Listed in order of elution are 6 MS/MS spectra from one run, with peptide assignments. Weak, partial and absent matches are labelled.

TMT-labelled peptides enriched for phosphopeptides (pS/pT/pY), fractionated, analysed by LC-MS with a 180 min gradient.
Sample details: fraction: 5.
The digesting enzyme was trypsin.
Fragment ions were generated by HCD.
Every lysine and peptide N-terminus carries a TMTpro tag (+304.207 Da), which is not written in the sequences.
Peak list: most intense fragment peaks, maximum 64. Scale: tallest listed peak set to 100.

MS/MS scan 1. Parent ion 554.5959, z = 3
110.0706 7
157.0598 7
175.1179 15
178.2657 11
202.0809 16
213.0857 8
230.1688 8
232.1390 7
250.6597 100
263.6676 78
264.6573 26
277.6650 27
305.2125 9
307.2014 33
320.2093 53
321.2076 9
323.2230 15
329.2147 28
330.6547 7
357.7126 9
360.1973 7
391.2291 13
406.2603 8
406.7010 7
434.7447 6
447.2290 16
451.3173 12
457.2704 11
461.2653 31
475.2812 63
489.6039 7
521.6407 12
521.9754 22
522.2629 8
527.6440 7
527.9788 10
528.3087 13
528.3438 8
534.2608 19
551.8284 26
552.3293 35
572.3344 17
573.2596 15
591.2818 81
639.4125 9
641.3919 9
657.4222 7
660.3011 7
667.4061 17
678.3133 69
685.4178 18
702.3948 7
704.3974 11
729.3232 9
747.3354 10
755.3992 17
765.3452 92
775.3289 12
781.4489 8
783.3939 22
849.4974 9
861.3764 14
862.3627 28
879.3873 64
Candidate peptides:
1. TS[Phospho]PLNSSGSSQGR - 99%
Theoretical neutral mass: 1660.7742 Da
Bonds covered: 11 of 12
Order not fixed by the main ion series: P3-L4
Ion assignments:
175.1179 y1
202.0809 NS internal
232.1390 y2
305.2125 intact tag
330.6547 y7-H2O²⁺
360.1973 y3
406.2603 b1
447.2290 y4
475.2812 b2-H3PO4
534.2608 y5
572.3344 b3-H3PO4
573.2596 b2
591.2818 y6
660.3011 y7-H2O
678.3133 y7
685.4178 b4-H3PO4
747.3354 y8-H2O
755.3992 a4
765.3452 y8
783.3939 b4
861.3764 y9-H2O
862.3627 y9-NH3
879.3873 y9

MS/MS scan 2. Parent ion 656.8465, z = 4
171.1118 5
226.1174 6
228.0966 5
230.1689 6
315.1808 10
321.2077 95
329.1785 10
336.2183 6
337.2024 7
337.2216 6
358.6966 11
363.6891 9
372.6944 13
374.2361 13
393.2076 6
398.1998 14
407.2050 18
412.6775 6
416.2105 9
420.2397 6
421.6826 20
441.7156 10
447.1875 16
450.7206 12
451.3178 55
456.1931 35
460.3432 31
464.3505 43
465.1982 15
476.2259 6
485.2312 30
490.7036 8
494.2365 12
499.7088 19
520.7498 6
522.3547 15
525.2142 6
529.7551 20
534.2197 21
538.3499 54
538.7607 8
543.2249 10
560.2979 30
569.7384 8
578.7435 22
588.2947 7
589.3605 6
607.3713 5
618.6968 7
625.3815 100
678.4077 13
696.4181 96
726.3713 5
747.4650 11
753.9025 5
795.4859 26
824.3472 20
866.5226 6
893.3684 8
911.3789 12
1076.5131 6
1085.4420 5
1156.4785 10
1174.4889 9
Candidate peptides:
1. KQNET[Phospho]ADEATTPQAK - 45%
2. KQNETADEATT[Phospho]PQAK - 10%
Ion assignments for the first candidate:
374.2361 y4²⁺
451.3178 y1
522.3547 y2
747.4650 y4
753.9025 b8-H3PO4²⁺

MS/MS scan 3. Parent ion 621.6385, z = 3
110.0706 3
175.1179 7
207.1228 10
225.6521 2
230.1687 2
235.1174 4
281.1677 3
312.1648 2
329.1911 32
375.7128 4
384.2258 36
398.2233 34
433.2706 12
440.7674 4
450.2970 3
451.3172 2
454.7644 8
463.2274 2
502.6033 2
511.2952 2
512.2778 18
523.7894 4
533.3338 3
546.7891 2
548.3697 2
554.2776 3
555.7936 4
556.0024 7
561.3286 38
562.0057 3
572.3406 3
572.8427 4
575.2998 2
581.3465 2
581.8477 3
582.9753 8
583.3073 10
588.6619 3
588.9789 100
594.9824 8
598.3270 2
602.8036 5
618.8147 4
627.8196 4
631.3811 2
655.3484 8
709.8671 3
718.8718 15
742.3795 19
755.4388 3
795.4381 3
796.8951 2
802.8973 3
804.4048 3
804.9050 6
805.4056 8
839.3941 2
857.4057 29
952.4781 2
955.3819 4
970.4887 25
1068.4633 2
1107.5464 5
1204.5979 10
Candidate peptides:
1. QQPHLDSGSLS[Phospho]PGR - 90%
2. QQPHLDSGS[Phospho]LSPGR - 5%
Theoretical neutral mass: 1861.9008 Da
Bonds covered: 9 of 13
Order not fixed by the main ion series: P3-H4, G8-S9, L10-S11, P12-G13
Ion assignments for the first candidate:
110.0706 imm. H
175.1179 y1
207.1228 PH-CO internal
235.1174 PH internal
312.1648 y3-NH3
329.1911 y3
398.2233 b4²⁺
433.2706 b1
454.7644 b5²⁺
463.2274 PHLD internal
511.2952 y5-H3PO4
512.2778 b6²⁺
533.3338 a2
546.7891 b7-H2O²⁺
554.2776 y11-H3PO4²⁺
555.7936 b7²⁺
561.3286 b2
575.2998 b8-H2O²⁺
588.9789 precursor-H3PO4³⁺
598.3270 y6-H3PO4
602.8036 y12-H3PO4²⁺
618.8147 b9-H2O²⁺
627.8196 b9²⁺
655.3484 y7-H3PO4
718.8718 b11-H3PO4²⁺
742.3795 y8-H3PO4
795.4381 b4
857.4057 y9-H3PO4
955.3819 y9
970.4887 y10-H3PO4
1068.4633 y10
1107.5464 y11-H3PO4
1204.5979 y12-H3PO4

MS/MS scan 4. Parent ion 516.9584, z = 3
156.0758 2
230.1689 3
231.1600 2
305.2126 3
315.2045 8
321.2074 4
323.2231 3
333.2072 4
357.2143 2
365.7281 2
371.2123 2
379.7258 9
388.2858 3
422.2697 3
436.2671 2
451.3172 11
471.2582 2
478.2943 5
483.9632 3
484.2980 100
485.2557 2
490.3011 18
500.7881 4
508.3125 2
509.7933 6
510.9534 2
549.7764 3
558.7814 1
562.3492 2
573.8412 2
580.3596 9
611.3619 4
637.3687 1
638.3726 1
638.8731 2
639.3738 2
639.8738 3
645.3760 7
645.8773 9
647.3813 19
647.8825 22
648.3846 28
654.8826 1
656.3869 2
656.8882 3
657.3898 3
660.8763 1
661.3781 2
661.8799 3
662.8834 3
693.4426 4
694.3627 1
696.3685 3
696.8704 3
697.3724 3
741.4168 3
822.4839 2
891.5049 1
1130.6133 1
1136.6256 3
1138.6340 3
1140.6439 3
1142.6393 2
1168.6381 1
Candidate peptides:
1. RVS[Phospho]ELEK - 98%
Theoretical neutral mass: 1547.8570 Da
Bonds covered: 5 of 6
Order not fixed by the main ion series: V2-S3
Ion assignments:
231.1600 b1²⁺
305.2126 intact tag
315.2045 b3-H3PO4²⁺
379.7258 b4-H3PO4²⁺
436.2671 b5-H3PO4²⁺
451.3172 y1
484.2980 precursor-H3PO4³⁺
485.2557 b5²⁺
500.7881 b6-H3PO4²⁺
510.9534 precursor-H2O³⁺
549.7764 b6²⁺
562.3492 y2-H2O
580.3596 y2
693.4426 y3
822.4839 y4
891.5049 y5-H3PO4

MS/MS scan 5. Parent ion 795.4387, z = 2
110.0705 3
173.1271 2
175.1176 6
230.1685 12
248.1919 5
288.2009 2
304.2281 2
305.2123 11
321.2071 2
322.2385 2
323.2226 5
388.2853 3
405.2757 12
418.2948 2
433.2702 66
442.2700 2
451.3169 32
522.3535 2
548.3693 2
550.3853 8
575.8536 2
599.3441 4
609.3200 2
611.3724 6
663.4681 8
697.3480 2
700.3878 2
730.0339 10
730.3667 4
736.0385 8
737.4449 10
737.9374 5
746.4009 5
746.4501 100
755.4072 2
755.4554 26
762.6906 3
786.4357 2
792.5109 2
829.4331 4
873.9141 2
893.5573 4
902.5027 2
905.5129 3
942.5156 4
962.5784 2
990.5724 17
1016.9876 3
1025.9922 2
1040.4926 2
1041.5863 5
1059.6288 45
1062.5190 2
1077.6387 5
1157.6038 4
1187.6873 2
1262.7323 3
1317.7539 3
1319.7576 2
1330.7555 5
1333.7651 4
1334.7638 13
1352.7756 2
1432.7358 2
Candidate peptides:
1. QPS[Phospho]TELVK - 98%
Theoretical neutral mass: 1588.8723 Da
Bonds covered: 6 of 7
Order not fixed by the main ion series: P2-S3
Ion assignments:
305.2123 intact tag
405.2757 a1
433.2702 b1
451.3169 y1
550.3853 y2
599.3441 b3-H3PO4
663.4681 y3
700.3878 b4-H3PO4
746.4501 precursor-H3PO4²⁺
786.4357 precursor-H2O²⁺
792.5109 y4
829.4331 b5-H3PO4
893.5573 y5
942.5156 b6-H3PO4
962.5784 y6-H3PO4
1040.4926 b6
1041.5863 b7-H3PO4
1059.6288 y7-H3PO4
1157.6038 y7

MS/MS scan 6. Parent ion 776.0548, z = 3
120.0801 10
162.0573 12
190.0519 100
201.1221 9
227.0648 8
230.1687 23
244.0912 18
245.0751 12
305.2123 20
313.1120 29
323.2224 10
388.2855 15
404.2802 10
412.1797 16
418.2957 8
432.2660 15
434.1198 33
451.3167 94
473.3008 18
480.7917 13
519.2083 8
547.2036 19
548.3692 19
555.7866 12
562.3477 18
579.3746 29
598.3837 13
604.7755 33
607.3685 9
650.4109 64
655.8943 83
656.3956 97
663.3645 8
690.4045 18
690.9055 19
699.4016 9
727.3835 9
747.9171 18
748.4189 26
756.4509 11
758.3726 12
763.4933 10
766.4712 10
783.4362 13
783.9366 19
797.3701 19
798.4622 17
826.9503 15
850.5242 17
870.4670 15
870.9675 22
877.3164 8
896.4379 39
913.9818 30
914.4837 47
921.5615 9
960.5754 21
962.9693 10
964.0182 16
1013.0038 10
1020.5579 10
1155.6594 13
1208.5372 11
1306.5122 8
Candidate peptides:
1. VS[Phospho]PEVGS[Phospho]ADVASIAQK - 98%
Theoretical neutral mass: 2325.1516 Da
Bonds covered: 10 of 15
Order not fixed by the main ion series: S2-E4, G6-D9
Ion assignments:
305.2123 intact tag
404.2802 b1
451.3167 y1
473.3008 b2-H3PO4
562.3477 y2-NH3
579.3746 y2
650.4109 y3
763.4933 y4
797.3701 b4
798.4622 b5-H3PO4
850.5242 y5
896.4379 b5
921.5615 y6
1208.5372 b9-H3PO4
1306.5122 b9